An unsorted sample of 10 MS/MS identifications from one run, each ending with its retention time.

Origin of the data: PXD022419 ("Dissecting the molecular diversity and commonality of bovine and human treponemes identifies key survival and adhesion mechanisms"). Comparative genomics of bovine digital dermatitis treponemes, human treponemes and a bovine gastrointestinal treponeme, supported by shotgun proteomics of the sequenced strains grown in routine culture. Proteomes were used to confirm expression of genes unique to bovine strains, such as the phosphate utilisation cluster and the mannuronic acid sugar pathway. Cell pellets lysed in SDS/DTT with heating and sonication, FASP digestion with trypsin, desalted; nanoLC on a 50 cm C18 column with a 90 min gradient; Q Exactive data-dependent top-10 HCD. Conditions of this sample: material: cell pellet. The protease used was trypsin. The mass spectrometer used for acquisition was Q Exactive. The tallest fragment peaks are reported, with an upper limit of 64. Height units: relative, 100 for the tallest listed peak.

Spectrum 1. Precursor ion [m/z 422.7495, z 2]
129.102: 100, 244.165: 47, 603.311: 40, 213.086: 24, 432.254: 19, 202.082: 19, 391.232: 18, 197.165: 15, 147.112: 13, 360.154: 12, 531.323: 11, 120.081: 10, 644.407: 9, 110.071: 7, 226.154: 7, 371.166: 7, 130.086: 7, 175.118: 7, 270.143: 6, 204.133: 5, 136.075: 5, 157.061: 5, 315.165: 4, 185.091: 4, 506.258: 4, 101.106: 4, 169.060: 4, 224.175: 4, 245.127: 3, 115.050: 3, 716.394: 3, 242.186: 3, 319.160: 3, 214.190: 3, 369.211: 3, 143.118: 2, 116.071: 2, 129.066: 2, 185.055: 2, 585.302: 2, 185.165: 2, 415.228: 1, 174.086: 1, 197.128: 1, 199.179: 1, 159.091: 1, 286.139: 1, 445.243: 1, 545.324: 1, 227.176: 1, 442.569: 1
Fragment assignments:
101.11: a1+
120.08: immonium F
129.10: y1-H2O+
130.09: y1-NH3+
147.11: y1+
214.19: a2+
224.18: b2-H2O+
226.15: y2-H2O+
242.19: b2+
244.17: y2+
360.15: internal-PDF
391.23: y3+
506.26: y4+
585.30: y5-H2O+
603.31: y5+
716.39: y6+
First choice: KIPDFPK
How sure: 99%
Probably co-isolated: SNLVSGIR, charge 2, m/z 423.25; its peaks: y1+ 175.12, b2+ 202.08, b3+ 315.17, y4+ 432.25, y5+ 531.32, y6+ 644.41
RT: 35.7 min

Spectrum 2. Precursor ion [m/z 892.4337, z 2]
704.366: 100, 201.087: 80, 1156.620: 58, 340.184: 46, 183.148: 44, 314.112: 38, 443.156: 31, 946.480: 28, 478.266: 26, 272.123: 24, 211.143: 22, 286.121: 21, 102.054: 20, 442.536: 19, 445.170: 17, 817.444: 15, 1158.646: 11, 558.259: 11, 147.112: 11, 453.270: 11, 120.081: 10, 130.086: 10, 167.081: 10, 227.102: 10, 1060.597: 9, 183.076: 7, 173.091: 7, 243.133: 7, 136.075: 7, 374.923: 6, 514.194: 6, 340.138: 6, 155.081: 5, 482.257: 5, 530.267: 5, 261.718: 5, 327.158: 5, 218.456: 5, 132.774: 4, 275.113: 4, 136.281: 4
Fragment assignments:
102.05: immonium E
130.09: y1-NH3+
147.11: y1+
173.09: internal-AE-CO
183.08: internal-AE-H2O
183.15: internal-PI-CO
201.09: internal-AE
211.14: internal-PI
227.10: internal-PE
243.13: internal-IE
272.12: internal-AEA
286.12: a3+
314.11: b3+
340.18: internal-PIE
443.16: b4+
445.17: internal-PESM
453.27: internal-PIEL
478.27: y4+
514.19: b5+
558.26: internal-PESMI
704.37: y6+
817.44: y7+
946.48: y8+
1156.62: y10+
First choice: [Gln->pyro-Glu]-QMAEANPIELPESMIK
How sure: 99%
RT: 76.8 min

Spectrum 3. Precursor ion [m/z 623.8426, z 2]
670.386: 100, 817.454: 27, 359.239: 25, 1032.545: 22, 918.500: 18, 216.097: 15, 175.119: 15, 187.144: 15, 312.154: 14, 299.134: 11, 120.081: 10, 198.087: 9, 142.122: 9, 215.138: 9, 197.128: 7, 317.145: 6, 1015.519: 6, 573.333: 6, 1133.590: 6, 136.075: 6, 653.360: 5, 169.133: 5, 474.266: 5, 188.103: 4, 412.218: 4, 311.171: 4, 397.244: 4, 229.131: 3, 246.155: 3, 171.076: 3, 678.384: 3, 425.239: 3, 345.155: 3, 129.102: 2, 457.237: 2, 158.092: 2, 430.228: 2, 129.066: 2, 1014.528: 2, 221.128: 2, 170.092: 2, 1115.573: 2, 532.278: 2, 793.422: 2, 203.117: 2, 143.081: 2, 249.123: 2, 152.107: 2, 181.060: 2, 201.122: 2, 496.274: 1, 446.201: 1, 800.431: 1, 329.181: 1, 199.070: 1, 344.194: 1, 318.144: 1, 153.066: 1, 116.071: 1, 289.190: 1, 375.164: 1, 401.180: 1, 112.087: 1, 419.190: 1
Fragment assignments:
112.09: immonium R-NH3
120.08: immonium F
158.09: y1-NH3+
175.12: y1+
187.14: a2+
188.10: internal-TN-CO
197.13: b2-H2O+
198.09: internal-TN-H2O
215.14: b2+
216.10: internal-TN
221.13: internal-TF-CO
229.13: y2-NH3+
246.16: y2+
249.12: internal-TF
299.13: internal-TNT-H2O
311.17: b3-H2O+
312.15: b3-NH3+
317.15: internal-TNT
329.18: b3+
344.19: internal-FPV
359.24: y3+
412.22: b4-H2O+
425.24: internal-PVDI
430.23: b4+
457.24: y4-NH3+
474.27: y4+
496.27: internal-PVDIA
573.33: y5+
653.36: y6-NH3+
670.39: y6+
800.43: y7-NH3+
817.45: y7+
918.50: y8+
1014.53: y9-H2O+
1015.52: y9-NH3+
1032.55: y9+
1115.57: y10-H2O+
1133.59: y10+
First choice: ITNTFPVDIAR
How sure: 99%
RT: 53.8 min

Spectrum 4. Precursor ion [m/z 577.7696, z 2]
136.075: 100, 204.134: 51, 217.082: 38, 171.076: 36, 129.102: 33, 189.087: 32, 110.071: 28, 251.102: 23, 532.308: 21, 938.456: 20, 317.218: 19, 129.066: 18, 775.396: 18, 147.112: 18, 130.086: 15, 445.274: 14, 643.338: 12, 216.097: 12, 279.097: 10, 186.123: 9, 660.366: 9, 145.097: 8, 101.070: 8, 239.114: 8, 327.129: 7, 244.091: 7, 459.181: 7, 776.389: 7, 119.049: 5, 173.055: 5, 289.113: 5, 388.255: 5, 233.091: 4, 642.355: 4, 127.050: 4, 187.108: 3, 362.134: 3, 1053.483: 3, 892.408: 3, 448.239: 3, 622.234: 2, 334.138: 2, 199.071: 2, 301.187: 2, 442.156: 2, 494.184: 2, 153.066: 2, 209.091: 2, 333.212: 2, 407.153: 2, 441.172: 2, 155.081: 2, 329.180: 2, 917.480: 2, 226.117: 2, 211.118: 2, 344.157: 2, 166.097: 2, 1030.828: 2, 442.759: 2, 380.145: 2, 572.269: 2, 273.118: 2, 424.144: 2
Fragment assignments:
101.07: immonium Q
129.07: internal-GA
129.10: y1-H2O+
130.09: y1-NH3+
136.08: immonium Y
147.11: y1+
186.12: y2-H2O+
187.11: y2-NH3+
189.09: a2+
199.07: b2-H2O+
204.13: y2+
216.10: internal-QS
217.08: b2+
244.09: internal-DQ
251.10: internal-DY-CO
273.12: internal-QSG
279.10: internal-DY
317.22: y3+
329.18: internal-SGAI
344.16: internal-QSGA
362.13: b3-H2O+
380.15: b3+
388.26: y4+
407.15: internal-YDQ
445.27: y5+
494.18: internal-YDQS
532.31: y6+
642.36: y7-H2O+
643.34: y7-NH3+
660.37: y7+
775.40: y8+
938.46: y9+
1053.48: y10+
First choice: TDYDQSGAIGK
How sure: 99%
RT: 29.4 min

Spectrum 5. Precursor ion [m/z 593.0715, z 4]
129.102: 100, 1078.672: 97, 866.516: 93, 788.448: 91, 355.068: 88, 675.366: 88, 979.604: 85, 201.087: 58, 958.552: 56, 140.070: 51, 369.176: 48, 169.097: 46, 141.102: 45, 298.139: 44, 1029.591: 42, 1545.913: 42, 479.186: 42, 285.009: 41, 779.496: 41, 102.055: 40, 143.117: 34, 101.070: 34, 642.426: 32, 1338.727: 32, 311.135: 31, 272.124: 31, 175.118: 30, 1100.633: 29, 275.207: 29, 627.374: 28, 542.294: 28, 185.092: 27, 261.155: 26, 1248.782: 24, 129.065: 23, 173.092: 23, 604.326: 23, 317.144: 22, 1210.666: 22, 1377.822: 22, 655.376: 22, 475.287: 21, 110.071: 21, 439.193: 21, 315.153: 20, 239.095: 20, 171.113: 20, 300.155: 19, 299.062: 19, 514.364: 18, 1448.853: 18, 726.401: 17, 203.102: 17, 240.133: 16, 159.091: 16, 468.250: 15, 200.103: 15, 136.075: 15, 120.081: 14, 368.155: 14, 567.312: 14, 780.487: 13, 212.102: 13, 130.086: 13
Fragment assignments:
101.07: immonium Q
102.06: immonium E
129.10: y1-H2O+
130.09: y1-NH3+
200.10: internal-AAG
272.12: internal-AEA
275.21: y2+
475.29: y4+
542.29: b5+
604.33: y5+
655.38: b6+
675.37: y6+
788.45: y7+
958.55: y9+
1029.59: y10+
1100.63: y11+
1210.67: y12-H2O+
1338.73: y13-H2O+
First choice: IKQDGIASAEQQAAGIIAEAEKK
How sure: 99%
Probably co-isolated: ETPAEAVVISHQLLLR, charge 3, m/z 592.67; its peaks: y1+ 175.12, y5+ 642.43, y7+ 866.52, y8+ 979.60, y9+ 1078.67, y11+ 1248.78, y12+ 1377.82, y13+ 1448.85, y14+ 1545.91
RT: 60.7 min

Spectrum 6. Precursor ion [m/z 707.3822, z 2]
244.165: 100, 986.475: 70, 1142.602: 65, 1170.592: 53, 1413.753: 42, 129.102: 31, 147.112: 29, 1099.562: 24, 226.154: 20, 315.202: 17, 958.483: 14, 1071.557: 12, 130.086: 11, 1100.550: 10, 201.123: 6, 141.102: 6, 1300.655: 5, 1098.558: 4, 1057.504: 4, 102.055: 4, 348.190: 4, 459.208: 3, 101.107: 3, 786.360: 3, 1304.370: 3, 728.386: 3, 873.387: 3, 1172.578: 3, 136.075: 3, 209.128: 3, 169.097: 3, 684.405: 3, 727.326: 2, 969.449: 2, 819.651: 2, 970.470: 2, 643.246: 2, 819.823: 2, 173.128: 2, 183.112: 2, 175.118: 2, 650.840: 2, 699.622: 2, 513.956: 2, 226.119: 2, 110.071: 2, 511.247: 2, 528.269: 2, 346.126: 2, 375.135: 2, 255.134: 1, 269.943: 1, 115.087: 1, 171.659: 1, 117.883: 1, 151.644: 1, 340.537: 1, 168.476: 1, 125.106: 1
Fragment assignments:
101.11: immonium K
102.06: immonium E
129.10: y1-H2O+
130.09: y1-NH3+
141.10: internal-AP-CO
147.11: y1+
169.10: internal-AP
173.13: a2+
183.11: b2-H2O+
201.12: b2+
226.15: y2-H2O+
244.17: y2+
315.20: y3+
346.13: internal-SEE
459.21: b4+
650.84: y11++
728.39: b6+
958.48: a8+
969.45: b8-NH3+
986.48: b8+
1099.56: b9+
1142.60: a10+
1170.59: b10+
1413.75: precursor+
First choice: LSEEIREEIAPK
How sure: 99%
RT: 38.9 min

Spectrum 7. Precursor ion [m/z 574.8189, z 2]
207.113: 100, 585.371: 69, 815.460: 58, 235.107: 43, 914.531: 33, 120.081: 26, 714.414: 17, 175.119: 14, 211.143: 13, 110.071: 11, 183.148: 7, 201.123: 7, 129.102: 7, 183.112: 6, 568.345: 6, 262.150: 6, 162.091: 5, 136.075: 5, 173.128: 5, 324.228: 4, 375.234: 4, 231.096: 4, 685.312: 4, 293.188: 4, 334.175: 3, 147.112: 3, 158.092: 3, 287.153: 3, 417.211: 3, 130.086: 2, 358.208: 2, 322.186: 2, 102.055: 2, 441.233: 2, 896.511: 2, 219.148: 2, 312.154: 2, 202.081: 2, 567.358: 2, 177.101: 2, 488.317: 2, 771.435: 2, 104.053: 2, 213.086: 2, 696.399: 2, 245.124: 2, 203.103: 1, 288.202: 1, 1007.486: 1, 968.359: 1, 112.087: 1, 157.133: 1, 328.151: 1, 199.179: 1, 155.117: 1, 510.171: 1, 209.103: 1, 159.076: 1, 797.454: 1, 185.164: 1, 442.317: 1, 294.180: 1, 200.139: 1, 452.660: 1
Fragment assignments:
102.06: immonium E
112.09: immonium R-NH3
120.08: immonium F
158.09: y1-NH3+
173.13: internal-VT-CO
175.12: y1+
183.11: internal-VT-H2O
183.15: internal-PL-CO
201.12: internal-VT
203.10: internal-TE-CO
207.11: a2+
211.14: internal-PL
213.09: internal-TE-H2O
231.10: internal-TE
235.11: b2+
245.12: y2-NH3+
262.15: y2+
293.19: y5++
324.23: internal-PLI
328.15: internal-TEP
334.18: b3+
358.21: y3-NH3+
375.23: y3+
417.21: b4-H2O+
441.23: internal-TEPL
488.32: y4+
567.36: y5-H2O+
568.35: y5-NH3+
585.37: y5+
696.40: y6-H2O+
714.41: y6+
797.45: y7-H2O+
815.46: y7+
896.51: y8-H2O+
914.53: y8+
First choice: SFVTEPLISR
How sure: 99%
RT: 52.7 min

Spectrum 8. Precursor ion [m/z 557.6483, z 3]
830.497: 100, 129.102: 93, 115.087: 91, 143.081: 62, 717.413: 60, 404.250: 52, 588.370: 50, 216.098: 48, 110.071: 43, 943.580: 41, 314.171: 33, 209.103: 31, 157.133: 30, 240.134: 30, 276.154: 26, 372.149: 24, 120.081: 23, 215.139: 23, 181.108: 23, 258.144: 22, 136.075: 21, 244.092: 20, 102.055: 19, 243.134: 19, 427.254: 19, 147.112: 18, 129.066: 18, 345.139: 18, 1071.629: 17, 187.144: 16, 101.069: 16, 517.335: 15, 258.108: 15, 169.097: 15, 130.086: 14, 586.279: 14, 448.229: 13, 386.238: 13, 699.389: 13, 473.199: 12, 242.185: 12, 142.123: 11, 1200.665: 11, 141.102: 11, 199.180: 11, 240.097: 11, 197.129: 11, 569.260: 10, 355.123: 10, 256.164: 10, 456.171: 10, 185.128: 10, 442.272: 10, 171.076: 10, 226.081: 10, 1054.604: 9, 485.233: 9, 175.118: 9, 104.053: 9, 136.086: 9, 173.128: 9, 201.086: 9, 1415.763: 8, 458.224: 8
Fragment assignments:
101.07: immonium Q
102.06: immonium E
115.09: a2+
129.10: y1-H2O+
130.09: y1-NH3+
143.08: b2+
147.11: y1+
157.13: internal-AL-CO
185.13: internal-AL
187.14: internal-LT-CO
197.13: internal-LT-H2O
201.09: internal-EA
215.14: internal-LT
216.10: internal-TN
226.08: internal-NE-H2O
240.10: internal-EQ-H2O
242.19: internal-IK
243.13: internal-IE
244.09: internal-NE
256.16: b3+
258.11: internal-EQ
258.14: y2-H2O+
276.15: y2+
314.17: internal-IEA
345.14: internal-TNE
372.15: internal-NEQ
386.24: y3-H2O+
404.25: y3+
427.25: internal-IIEA
458.22: internal-LTNE
473.20: internal-TNEQ
485.23: internal-NEQI
517.34: y4+
588.37: y5+
699.39: y12-H2O++
717.41: y6+
830.50: y7+
943.58: y8+
1054.60: y9-NH3+
1071.63: y9+
1415.76: y12+
First choice: AALTNEQIIEAIKEK
How sure: 99%
RT: 52.0 min

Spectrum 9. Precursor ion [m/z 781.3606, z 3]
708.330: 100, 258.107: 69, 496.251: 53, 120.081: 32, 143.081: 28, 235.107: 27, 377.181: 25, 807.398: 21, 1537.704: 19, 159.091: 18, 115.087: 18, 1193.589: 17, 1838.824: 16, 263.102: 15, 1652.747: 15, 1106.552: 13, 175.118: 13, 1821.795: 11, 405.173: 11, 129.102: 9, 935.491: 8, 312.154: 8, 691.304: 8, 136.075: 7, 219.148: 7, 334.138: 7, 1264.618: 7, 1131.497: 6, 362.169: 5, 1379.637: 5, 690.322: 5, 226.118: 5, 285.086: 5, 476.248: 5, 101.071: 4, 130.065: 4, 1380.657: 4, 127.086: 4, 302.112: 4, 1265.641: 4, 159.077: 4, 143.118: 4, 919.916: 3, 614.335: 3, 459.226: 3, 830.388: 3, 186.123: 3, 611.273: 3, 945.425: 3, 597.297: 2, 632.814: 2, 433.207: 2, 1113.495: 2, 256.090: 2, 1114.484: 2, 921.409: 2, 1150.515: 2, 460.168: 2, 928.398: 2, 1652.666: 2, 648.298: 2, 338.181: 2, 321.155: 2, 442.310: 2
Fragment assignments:
115.09: a2+
120.08: immonium F
136.08: immonium Y
143.08: b2+
159.08: internal-GT
159.09: immonium W
175.12: y1+
235.11: internal-DF-CO
258.11: b3+
263.10: internal-DF
302.11: internal-WD
312.15: internal-VPD
321.16: y2-NH3+
334.14: internal-ADF
338.18: y2+
362.17: internal-DFV
377.18: a4+
405.17: b4+
433.21: internal-ADFV
496.25: y4+
597.30: y11++
611.27: y5+
632.81: y12++
690.32: b6+
691.30: y6-NH3+
708.33: y6+
807.40: y7+
919.92: y17++
935.49: y8+
1106.55: y10+
1193.59: y11+
1264.62: y12+
1379.64: y13+
1537.70: y15+
1652.75: y16+
1821.80: y17-NH3+
1838.82: y17+
First choice: AADFVWDGTDASGNKVPDGTYR
How sure: 99%
RT: 52.7 min

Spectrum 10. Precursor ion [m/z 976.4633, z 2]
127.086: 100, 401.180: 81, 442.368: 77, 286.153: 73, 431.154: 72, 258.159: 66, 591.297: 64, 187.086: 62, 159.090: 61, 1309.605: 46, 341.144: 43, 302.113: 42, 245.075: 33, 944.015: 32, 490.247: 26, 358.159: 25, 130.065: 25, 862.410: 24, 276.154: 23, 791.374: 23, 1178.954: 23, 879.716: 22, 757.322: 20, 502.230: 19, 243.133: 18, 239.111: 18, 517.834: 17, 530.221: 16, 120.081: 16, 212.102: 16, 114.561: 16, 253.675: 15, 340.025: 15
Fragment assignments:
120.08: immonium F
159.09: immonium W
243.13: internal-EI
245.08: internal-DE
258.16: a2+
276.15: y2+
286.15: b2+
302.11: internal-WD
358.16: internal-DEI
401.18: b3+
431.15: internal-WDE
490.25: y4+
502.23: a4+
530.22: b4+
591.30: y5+
791.37: y7+
862.41: y8+
First choice: VWDEISFVNAAETDVEK
How sure: 99%
RT: 70.7 min